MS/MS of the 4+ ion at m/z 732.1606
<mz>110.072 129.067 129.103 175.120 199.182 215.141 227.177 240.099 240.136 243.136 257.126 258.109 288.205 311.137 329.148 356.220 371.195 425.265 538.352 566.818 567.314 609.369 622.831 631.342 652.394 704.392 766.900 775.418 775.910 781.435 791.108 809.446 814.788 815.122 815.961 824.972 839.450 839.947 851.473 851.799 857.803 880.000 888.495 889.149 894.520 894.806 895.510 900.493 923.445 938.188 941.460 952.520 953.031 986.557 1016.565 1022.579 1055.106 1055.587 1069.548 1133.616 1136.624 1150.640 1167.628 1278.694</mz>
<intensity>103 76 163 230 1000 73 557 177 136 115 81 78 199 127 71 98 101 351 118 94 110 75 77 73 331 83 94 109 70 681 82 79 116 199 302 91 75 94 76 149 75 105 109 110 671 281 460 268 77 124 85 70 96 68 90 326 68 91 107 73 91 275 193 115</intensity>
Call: ILEQAVYHNVKPAALQQQLENIHLR
ID confidence: firm, 99%
Molecular formula: C131H213N39O37 | Explained intensity: 75% | Protein: COMM domain-containing protein 10 (COMMD10, Q9Y6G5) | Location: 78-102 | Taxon: Homo sapiens | Neutral mass: 2924.613 Da | Stretches of unproven order: N9-V10, P12-L15
Identified fragments: 110.07 [imm(H)] | 175.12 [y1] | 199.18 [a2] | 215.14 [LE-CO internal] | 227.18 [b2] | 240.10 [EQ-H2O internal] | 240.14 [PAA internal] | 243.14 [LE internal] | 257.13 [QQ internal] | 258.11 [EQ internal] | 288.21 [y2] | 311.14 [EQA-H2O internal] | 329.15 [EQA internal] | 356.22 [b3] | 371.20 [LEQ internal] | 425.27 [y3] | 538.35 [y4] | 566.82 [y9-H2O^2] | 567.31 [y9-NH3^2] | 631.34 [y10-NH3^2] | 652.39 [y5] | 781.44 [y6] | 791.11 [y20^3] | 814.79 [y21^3] | 815.12 [y21^3 13C] | 815.96 [y14^2] | 880.00 [y15^2] | 888.50 [b16^2] | 894.52 [y7] | 900.49 [y23^3] | 938.19 [y24^3] | 952.52 [b17^2] | 986.56 [y17^2] | 1016.57 [b18^2] | 1022.58 [y8] | 1055.11 [y18^2] | 1133.62 [y9-NH3] | 1136.62 [y19^2] | 1150.64 [y9] | 1167.63 [b10] | 1278.69 [y10]

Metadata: The sample material stems from Homo sapiens. The method of fragmentation was HCD.